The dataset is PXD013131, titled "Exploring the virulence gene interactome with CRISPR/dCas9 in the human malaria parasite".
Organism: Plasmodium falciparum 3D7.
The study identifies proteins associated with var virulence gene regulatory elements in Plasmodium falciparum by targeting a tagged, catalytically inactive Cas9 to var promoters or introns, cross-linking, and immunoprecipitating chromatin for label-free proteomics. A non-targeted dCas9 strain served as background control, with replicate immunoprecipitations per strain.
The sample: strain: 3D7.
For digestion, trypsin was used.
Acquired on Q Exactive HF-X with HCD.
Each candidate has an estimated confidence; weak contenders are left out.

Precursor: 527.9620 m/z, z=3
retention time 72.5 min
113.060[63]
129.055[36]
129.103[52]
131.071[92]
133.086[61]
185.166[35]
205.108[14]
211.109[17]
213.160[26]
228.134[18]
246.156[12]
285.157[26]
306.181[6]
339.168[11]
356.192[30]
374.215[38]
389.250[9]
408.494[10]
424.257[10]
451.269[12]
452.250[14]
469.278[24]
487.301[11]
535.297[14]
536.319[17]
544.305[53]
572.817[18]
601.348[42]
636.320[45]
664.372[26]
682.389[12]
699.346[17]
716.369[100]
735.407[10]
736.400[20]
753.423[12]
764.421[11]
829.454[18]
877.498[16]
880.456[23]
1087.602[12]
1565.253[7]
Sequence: QNIIVNALDNIQAR
Posterior probability: 0.99
Calculated monoisotopic mass: 1580.8635 Da | Cleavages seen: 9 of 13 | Species: Plasmodium falciparum | Neutral mass: 1580.864 Da | Stretches of unproven order: Q1-I3, V5-N6, A13-R14
Explained peaks: [(246.16, "y2"), (285.16, "int VNA"), (339.17, "b3-NH3"), (356.19, "b3"), (374.22, "y3"), (451.27, "b4-H2O"), (452.25, "b4-NH3"), (469.28, "b4"), (487.30, "y4"), (601.35, "y5"), (664.37, "b6-H2O"), (682.39, "b6"), (699.35, "y6-NH3"), (716.37, "y6"), (735.41, "b7-H2O"), (736.40, "b7-NH3"), (753.42, "b7"), (829.45, "y7")]